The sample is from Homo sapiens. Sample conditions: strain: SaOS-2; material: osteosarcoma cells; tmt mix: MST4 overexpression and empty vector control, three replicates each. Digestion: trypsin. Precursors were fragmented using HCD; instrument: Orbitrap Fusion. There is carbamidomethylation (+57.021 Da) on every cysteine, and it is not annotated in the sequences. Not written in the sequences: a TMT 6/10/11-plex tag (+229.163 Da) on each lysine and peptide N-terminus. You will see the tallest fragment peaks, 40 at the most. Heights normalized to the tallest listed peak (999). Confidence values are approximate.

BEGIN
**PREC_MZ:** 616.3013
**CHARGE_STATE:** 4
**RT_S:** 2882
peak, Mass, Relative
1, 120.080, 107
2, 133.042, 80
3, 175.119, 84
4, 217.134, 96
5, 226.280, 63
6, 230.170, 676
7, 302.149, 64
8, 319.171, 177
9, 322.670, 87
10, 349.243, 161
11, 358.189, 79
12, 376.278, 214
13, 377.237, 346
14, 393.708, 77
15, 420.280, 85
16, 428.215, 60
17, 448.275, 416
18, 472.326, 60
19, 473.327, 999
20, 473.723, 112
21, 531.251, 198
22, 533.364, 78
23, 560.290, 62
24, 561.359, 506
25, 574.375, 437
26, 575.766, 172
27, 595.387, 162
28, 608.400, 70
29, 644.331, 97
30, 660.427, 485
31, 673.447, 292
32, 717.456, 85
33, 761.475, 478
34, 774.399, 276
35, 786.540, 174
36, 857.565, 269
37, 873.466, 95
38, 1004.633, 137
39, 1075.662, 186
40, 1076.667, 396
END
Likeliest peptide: YNHAACFGLQPGCLLPDGSR
Posterior probability: 90%
Theoretical neutral mass: 2461.1834 Da; Precursor mass error: -3.0 ppm; Explained intensity: 23%; Cleavages seen: 8 of 19; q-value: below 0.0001; Protein: Neurolysin, mitochondrial (NLN, Q9BYT8); Residues: 446-465; Organism: Homo sapiens; Observed mass: 2461.176 Da; Residues the ladder does not order: Y1-H3, F7-G8, L9-L15, P16-D17, G18-S19
Assignments: y(1) at 175.119, y(3) at 319.171, y(5) at 531.251, b(3) at 644.331, b(3)++ at 322.670, b(4)++ at 358.189, b(5)++ at 393.708, b(6)++ at 473.723, b(8)++ at 575.766, y(3)-NH3 at 302.149, immonium F at 120.080, immonium C(cam) at 133.042, tag ion at 230.170